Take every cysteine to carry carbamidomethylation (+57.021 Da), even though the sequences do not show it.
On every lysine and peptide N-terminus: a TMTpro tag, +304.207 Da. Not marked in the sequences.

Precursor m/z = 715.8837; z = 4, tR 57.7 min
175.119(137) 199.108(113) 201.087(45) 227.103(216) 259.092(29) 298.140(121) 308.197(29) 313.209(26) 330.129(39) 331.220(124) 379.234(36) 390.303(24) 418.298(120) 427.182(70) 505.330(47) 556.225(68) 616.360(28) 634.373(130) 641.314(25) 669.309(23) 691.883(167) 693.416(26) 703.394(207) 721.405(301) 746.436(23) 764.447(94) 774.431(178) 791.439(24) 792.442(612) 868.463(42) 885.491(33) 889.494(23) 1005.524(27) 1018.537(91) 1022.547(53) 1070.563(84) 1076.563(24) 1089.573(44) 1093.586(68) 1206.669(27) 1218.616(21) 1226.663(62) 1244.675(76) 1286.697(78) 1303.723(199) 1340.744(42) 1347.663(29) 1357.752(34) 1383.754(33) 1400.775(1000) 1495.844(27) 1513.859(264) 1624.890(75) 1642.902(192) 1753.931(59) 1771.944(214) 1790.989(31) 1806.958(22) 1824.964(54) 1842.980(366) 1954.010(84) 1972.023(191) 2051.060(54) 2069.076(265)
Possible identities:
1. ISESAPEAEELPPIAHGAPITDRR	99%
Chemical formula: C118[13C]7H203N33[15N]2O41; Matched intensity: 95%; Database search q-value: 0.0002; Species: Rattus norvegicus
Annotation:
m/z 175.119: y1+
m/z 199.108: PE-CO internal
m/z 201.087: EA internal
m/z 227.103: PE internal
m/z 259.092: EE internal
m/z 298.140: APE internal
m/z 308.197: LPP internal
m/z 313.209: y2-H2O+
m/z 330.129: EAE internal
m/z 331.220: y2+
m/z 379.234: PPIA internal
m/z 390.303: a1+
m/z 418.298: b1+
m/z 427.182: PEAE internal
m/z 505.330: b2+
m/z 556.225: PEAEE internal
m/z 616.360: b3-H2O+
m/z 634.373: b3+
m/z 669.309: PEAEEL internal
m/z 691.883: y13-H2O++
m/z 703.394: b4-H2O+
m/z 721.405: b4+
m/z 764.447: a5+
m/z 774.431: b5-H2O+
m/z 792.442: b5+
m/z 868.463: y8-NH3+
m/z 885.491: y8+
m/z 889.494: b6+
m/z 1005.524: y9-NH3+
m/z 1018.537: b7+
m/z 1022.547: y9+
m/z 1070.563: y20++
m/z 1076.563: y10-NH3+
m/z 1089.573: b8+
m/z 1093.586: y10+
m/z 1206.669: y11+
m/z 1218.616: b9+
m/z 1286.697: y12-NH3+
m/z 1303.723: y12+
m/z 1347.663: b10+
m/z 1383.754: y13-NH3+
m/z 1400.775: y13+
m/z 1495.844: y14-H2O+
m/z 1513.859: y14+
m/z 1624.890: y15-H2O+
m/z 1642.902: y15+
m/z 1753.931: y16-H2O+
m/z 1771.944: y16+
m/z 1824.964: y17-H2O+
m/z 1842.980: y17+
m/z 1954.010: y18-H2O+
m/z 1972.023: y18+
m/z 2051.060: y19-H2O+
m/z 2069.076: y19+

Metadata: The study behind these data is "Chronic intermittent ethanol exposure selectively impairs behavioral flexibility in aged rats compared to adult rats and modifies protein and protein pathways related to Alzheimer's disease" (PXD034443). The sample was sourced from Rattus norvegicus. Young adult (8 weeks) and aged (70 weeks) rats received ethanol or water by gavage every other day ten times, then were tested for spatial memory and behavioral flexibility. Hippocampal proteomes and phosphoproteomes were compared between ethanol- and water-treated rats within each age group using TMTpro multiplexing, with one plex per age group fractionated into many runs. Experimental condition: material: hippocampus; time: aged (70 weeks old at start); tmt mix: ethanol gavage and water gavage rats; fraction: 14. The protease used was trypsin. Instrument of acquisition: Q Exactive HF.